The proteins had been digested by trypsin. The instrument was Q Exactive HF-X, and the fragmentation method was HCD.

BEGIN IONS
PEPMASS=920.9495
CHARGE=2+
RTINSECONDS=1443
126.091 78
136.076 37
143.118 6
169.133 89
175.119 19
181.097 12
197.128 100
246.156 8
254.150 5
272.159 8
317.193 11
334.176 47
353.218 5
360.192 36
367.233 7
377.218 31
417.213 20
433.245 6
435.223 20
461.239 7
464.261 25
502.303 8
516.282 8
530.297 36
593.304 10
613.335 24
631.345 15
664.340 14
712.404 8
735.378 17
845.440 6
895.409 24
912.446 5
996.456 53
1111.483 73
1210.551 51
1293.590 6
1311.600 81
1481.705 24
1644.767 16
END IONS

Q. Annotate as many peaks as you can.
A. 126.091 is immonium K(ac)-17, 136.076 is immonium Y, 143.118 is immonium K(ac), 169.133 is a2, 175.119 is y1, 197.128 is b2, 246.156 is y2, 254.150 is int(K(ac)T-18), 272.159 is int(K(ac)T), 317.193 is y3, 334.176 is int(YK(ac)), 360.192 is b3, 417.213 is int(YK(ac)T-18), 433.245 is int(VYK(ac)), 435.223 is int(YK(ac)T), 464.261 is y4, 502.303 is a4, 530.297 is b4, 593.304 is y5, 613.335 is b5-18, 631.345 is b5, 664.340 is y6, 712.404 is b6-18, 735.378 is y7, 845.440 is b7, 895.409 is y8, 996.456 is y9, 1111.483 is y10, 1210.551 is y11, 1293.590 is y12-18, 1311.600 is y12, 1481.705 is y13, 1644.767 is y14

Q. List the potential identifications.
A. PVYK(ac)TVDTC(cam)AAEFAAR
How sure: 0.99

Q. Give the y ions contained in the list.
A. y1, y2, y3, y4, y5, y6, y7, y8, y9, y10, y11, y12, y13 and y14.

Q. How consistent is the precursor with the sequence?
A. The theoretical value, m/z 920.9485, yields a relative error of +1.0 ppm.